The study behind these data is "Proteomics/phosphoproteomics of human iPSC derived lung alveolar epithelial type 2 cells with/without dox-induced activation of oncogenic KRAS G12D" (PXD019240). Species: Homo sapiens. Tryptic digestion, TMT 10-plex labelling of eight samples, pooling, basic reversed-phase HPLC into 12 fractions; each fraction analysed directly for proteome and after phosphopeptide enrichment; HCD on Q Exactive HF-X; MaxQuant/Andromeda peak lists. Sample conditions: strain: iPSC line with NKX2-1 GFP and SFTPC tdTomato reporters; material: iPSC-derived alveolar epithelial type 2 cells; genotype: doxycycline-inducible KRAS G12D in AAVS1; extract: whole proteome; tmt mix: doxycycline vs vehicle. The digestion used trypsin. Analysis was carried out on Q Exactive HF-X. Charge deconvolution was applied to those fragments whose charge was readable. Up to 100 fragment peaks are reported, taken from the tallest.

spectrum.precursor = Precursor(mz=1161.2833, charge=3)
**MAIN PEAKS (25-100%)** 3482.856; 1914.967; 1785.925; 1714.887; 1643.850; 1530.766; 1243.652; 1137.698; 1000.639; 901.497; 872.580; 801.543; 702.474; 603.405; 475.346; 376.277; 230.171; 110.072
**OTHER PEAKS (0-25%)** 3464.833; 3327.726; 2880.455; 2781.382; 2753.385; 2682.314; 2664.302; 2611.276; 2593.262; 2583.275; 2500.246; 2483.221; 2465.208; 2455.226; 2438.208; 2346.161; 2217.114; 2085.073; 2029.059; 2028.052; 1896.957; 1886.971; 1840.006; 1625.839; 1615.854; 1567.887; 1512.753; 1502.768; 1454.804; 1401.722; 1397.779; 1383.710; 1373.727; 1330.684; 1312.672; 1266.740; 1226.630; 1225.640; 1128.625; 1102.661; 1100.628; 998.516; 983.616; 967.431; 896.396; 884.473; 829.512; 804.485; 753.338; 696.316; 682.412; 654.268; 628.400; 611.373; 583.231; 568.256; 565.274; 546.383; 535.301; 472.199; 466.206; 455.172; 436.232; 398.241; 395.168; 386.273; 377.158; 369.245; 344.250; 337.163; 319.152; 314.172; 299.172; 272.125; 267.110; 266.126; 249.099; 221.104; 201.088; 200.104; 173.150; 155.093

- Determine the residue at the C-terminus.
  K, that is, lysine.

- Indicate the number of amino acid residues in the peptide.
  Its length is 30 residues.

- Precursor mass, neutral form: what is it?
  Evaluating 3 × (m/z − 1.00728) gives 3480.828 Da.

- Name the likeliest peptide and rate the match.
  [TMT6plex]-RLEASDGGLDSAELAAELGMEHQAVVGAVK[TMT6plex]
Match confidence: 0.99

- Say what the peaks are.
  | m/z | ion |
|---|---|
| 110.072 | imm(H) |
| 200.104 | internal-QA |
| 201.088 | internal-EA |
| 230.171 | whole tag |
| 249.099 | internal-EH-H2O |
| 266.126 | internal-HQ |
| 267.110 | internal-EH |
| 272.125 | internal-AAE |
| 299.172 | internal-QAV |
| 314.172 | internal-LEA |
| 337.163 | internal-HQA |
| 376.277 | y1 |
| 377.158 | internal-EHQ-H2O |
| 386.273 | b1 |
| 395.168 | internal-EHQ |
| 398.241 | internal-QAVV |
| 436.232 | internal-HQAV |
| 455.172 | internal-GMEH |
| 466.206 | internal-EHQA |
| 475.346 | y2 |
| 546.383 | y3 |
| 603.405 | y4 |
| 611.373 | b3-NH3 |
| 628.400 | b3 |
| 682.412 | b4-NH3 |
| 702.474 | y5 |
| 801.543 | y6 |
| 872.580 | y7 |
| 901.497 | b6 |
| 983.616 | y8-NH3 |
| 998.516 | b8-NH3 |
| 1000.639 | y8 |
| 1100.628 | a9 |
| 1128.625 | b9 |
| 1137.698 | y9 |
| 1225.640 | b10-H2O |
| 1226.630 | b10-NH3 |
| 1243.652 | b10 |
| 1266.740 | y10 |
| 1312.672 | b11-H2O |
| 1330.684 | b11 |
| 1373.727 | a12 |
| 1383.710 | b12-H2O |
| 1397.779 | y11 |
| 1401.722 | b12 |
| 1454.804 | y12 |
| 1502.768 | a13 |
| 1512.753 | b13-H2O |
| 1530.766 | b13 |
| 1567.887 | y13 |
| 1615.854 | a14 |
| 1625.839 | b14-H2O |
| 1643.850 | b14 |
| 1714.887 | b15 |
| 1785.925 | b16 |
| 1886.971 | a17 |
| 1896.957 | b17-H2O |
| 1914.967 | b17 |
| 2028.052 | b18 |
| 2085.073 | b19 |
| 2465.208 | b22-NH3 |
| 2593.262 | b23-NH3 |
| 2664.302 | b24-NH3 |

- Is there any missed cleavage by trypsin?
  1 (after R1).

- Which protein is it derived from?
  Phenylalanine--tRNA ligase alpha subunit (FARSA, Q9Y285), residues 13 to 42.

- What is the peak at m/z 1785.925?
  The m/z 1785.925 peak is b16, meaning the first 16 residues (RLEASDGGLDSAELAA), charge 1+.